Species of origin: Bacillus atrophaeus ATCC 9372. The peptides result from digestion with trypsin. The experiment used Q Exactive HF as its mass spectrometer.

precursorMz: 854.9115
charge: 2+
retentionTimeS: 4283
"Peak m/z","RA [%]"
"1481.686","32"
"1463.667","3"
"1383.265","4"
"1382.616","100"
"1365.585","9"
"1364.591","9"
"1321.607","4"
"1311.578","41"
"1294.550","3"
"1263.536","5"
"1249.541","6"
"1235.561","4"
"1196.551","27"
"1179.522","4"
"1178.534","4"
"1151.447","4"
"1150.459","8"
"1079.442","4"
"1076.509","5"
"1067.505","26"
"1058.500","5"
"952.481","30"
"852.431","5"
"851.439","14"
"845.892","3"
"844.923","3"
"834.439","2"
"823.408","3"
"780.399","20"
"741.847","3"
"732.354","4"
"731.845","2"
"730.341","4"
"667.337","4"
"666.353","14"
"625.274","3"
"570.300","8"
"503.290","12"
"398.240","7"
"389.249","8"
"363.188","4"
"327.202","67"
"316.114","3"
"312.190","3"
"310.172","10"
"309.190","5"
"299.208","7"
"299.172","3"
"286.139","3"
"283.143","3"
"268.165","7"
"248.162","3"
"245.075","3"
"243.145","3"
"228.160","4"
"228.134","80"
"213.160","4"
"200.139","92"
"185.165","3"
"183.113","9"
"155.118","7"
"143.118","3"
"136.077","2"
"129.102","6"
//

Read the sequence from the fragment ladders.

The precursor ion at m/z 854.9115 carries charge 2+, so its neutral mass is 1707.808 Da.

Start at 19.018 (water plus a proton) and follow the y series from the C-terminus:
y? 389.249: +370.231 = a gap (residues unknown)
y? 503.290: +114.041 = N
y? 666.353: +163.063 = Y
y? 780.399: +114.046 = N
y? 851.439: +71.040 = A
y? 952.481: +101.042 = T
y? 1067.505: +115.024 = D
y? 1196.551: +129.046 = E
y? 1311.578: +115.027 = D
y? 1382.616: +71.038 = A
y? 1481.686: +99.070 = V
From the last y ion to the intact peptide (MH+): 227.13 = a gap (could be A + R, or L/I + N, or Q + V, in either order)

b-ion series, N-terminus onward, starting at 1.007 (a proton):
b2 228.134: +227.127 = a gap (could be A + R, or L/I + N, or Q + V, in either order)
b3 327.202: +99.068 = V
b4 398.240: +71.038 = A

These singly charged ions give only part of the sequence: [227.127]VADEDTANYN[370.231].

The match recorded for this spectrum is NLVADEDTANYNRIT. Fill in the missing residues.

227.127 = NL (calculated 227.127)
370.231 = RIT (calculated 370.233)
Calculated mass 1707.806 Da; observed 1707.808 Da.

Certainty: secure
Explained peaks: {"389.25": "y3", "503.29": "y4", "666.35": "y5", "780.40": "y6", "851.44": "y7", "952.48": "y8", "1067.51": "y9", "1196.55": "y10", "1311.58": "y11", "1382.62": "y12", "1481.69": "y13", "228.13": "b2", "327.20": "b3", "398.24": "b4", "1178.53": "y10-H2O", "1179.52": "y10-NH3", "1294.55": "y11-NH3", "1365.59": "y12-NH3", "1463.67": "y13-H2O", "309.19": "b3-H2O", "310.17": "b3-NH3", "200.14": "a2", "299.21": "a3", "185.17": "internal LV-CO", "213.16": "internal LV", "245.08": "internal DE", "286.14": "internal VAD", "316.11": "internal ADE", "136.08": "imm(Y)"}